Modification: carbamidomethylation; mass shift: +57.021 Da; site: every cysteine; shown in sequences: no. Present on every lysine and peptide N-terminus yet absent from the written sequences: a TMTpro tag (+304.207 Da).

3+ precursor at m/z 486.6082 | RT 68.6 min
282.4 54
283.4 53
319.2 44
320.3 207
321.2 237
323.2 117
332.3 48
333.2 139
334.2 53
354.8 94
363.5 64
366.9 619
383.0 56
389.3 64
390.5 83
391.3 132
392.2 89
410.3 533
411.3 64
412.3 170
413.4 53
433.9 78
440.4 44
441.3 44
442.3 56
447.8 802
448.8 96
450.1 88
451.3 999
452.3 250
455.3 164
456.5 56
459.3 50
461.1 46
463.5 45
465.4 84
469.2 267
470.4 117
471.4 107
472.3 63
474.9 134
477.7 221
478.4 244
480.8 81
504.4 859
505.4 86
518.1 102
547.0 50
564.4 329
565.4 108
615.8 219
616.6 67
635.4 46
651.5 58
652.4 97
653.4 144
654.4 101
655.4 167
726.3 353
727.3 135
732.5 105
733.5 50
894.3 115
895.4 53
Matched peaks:
ion	m/z
y4^2	366.9
b4^2	412.3
b5^2	447.8
y1	451.3
y1 M+1	452.3
b1	465.4
precursor-H2O^3	480.8
b6^2	504.4
y2	564.4
y2 M+1	565.4
y3	635.4
b3	726.3
b3 M+1	727.3
y4	732.5
y4 M+1	733.5
b5	894.3
b5 M+1	895.4
Top candidate: CTCPALK
Est. probability: 0.98
Modifications: only the fixed ones; Elemental formula: C50[13C]14H110N12[15N]4O17S2; Theoretical neutral mass: 1456.8027 Da; Bonds covered: 5 of 6; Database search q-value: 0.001; Protein: Chromodomain-helicase-DNA-binding protein 4 (CHD4, Q14839); Location: 493-499; Neutral mass: 1456.803 Da; Order taken from the database: T2-C3

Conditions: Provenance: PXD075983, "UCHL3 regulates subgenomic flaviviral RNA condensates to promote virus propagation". The sample was prepared from Homo sapiens. Sample details: strain: HEK293; material: streptavidin pulldown of cell lysate; extract: biotinylated proteins (BASU proximity labelling, streptavidin enrichment); mixed conditions: ZIKV sfRNA-BoxB or control RNA motif, Zika virus or mock infection. The enzyme used for digestion was trypsin. Setup: Q Exactive HF, CID. Expect fragment mass errors of up to 0.5 m/z.